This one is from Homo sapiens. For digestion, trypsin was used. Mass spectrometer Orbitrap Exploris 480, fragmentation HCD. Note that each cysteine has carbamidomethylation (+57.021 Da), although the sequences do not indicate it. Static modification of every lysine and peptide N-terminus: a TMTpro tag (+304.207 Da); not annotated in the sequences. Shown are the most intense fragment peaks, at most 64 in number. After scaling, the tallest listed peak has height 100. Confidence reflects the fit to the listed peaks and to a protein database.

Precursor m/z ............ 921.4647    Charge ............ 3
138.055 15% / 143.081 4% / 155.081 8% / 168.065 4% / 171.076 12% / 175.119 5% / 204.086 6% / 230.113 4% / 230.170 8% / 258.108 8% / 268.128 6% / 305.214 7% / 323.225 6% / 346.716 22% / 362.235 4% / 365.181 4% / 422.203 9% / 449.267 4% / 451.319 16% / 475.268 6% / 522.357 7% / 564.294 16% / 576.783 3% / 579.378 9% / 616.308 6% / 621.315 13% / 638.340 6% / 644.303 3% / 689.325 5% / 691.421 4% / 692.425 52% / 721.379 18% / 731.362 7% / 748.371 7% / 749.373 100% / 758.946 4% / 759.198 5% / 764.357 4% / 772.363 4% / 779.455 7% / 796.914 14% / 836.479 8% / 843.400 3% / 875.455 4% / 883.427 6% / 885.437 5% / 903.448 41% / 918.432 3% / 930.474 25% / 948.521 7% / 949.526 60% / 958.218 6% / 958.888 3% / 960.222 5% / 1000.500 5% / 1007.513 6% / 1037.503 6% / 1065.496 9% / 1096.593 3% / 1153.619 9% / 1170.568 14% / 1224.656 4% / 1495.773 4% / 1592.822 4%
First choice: GSDGQPGPP(ox)GPP(ox)GTAGFP(ox)GSP(ox)GAK, probability 0.70
Ions assigned: 451.32 [y1], 522.36 [y2], 579.38 [y3], 692.43 [y4], 346.72 [y4^2], 779.46 [y5], 836.48 [y6], 949.53 [y7], 475.27 [y7^2], 1096.59 [y8], 1153.62 [y9], 1224.66 [y10], 1495.77 [y13], 1592.82 [y14], 796.91 [y14^2], 930.47 [y17^2], 1007.51 [y19^2], 362.24 [b1], 449.27 [b2], 564.29 [b3], 621.32 [b4], 749.37 [b5], 903.45 [b7], 1000.50 [b8], 1170.57 [b10], 731.36 [b5-H2O], 885.44 [b7-H2O], 721.38 [a5], 875.46 [a7], 143.08 [P(ox)G-CO internal], 155.08 [PG internal], 171.08 [P(ox)G internal], 230.11 [GTA internal], 258.11 [P(ox)GS internal], 268.13 [GPP(ox) internal], 365.18 [PGPP(ox) internal], 422.20 [PGPP(ox)G internal], 305.21 [cleaved tag]